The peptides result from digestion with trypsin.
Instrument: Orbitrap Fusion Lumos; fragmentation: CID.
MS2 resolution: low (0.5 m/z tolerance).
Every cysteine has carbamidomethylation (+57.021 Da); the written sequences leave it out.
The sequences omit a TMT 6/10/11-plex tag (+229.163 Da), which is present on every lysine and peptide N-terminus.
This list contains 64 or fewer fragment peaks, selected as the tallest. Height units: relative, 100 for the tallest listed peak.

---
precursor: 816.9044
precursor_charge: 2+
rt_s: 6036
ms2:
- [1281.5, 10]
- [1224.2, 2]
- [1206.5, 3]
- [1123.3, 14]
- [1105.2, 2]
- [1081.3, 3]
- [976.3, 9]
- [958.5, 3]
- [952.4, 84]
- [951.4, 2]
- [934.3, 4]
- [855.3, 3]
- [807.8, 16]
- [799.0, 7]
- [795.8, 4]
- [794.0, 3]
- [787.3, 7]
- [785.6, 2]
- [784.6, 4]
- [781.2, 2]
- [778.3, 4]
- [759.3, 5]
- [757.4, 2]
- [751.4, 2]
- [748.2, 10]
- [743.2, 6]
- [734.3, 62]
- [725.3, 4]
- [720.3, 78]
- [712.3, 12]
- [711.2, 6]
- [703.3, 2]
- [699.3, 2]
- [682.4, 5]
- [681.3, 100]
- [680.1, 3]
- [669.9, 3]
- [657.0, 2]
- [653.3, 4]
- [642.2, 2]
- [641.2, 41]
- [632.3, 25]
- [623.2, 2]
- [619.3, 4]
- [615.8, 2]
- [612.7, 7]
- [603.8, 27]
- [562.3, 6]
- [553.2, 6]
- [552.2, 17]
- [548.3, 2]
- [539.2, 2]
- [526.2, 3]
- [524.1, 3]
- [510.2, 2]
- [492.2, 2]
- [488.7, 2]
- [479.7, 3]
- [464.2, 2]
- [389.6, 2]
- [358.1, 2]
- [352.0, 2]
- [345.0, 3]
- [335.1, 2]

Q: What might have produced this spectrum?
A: QGHEPPTFTGWF
Conf.: 0.99

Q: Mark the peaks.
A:
681.3	b4
952.4	y8
734.3	b11++
641.2	b10++
603.8	b9-H2O++
632.3	b10-H2O++
552.2	b3
807.8	prec-H2O++
1123.3	b8
1281.5	b10
976.3	b7
553.2	b3 iso1
682.4	b4 iso1
653.3	a4
778.3	b5
934.3	y8-H2O
1081.3	y9
524.1	a3
958.5	b7-H2O
855.3	y7
1206.5	b9-H2O
358.1	b1
510.2	y4
352.0	y2

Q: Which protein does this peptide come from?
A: Villin-1 (Vil1, Q62468), residues 700 to 711; it is shared, with other genes numbering 1.

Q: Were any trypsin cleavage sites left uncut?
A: It has none.

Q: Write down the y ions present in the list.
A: y2, y4, y7, y8 and y9.

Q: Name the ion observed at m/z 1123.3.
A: That peak, m/z 1123.3, is b8: the first 8 residues (QGHEPPTF), charge 1+.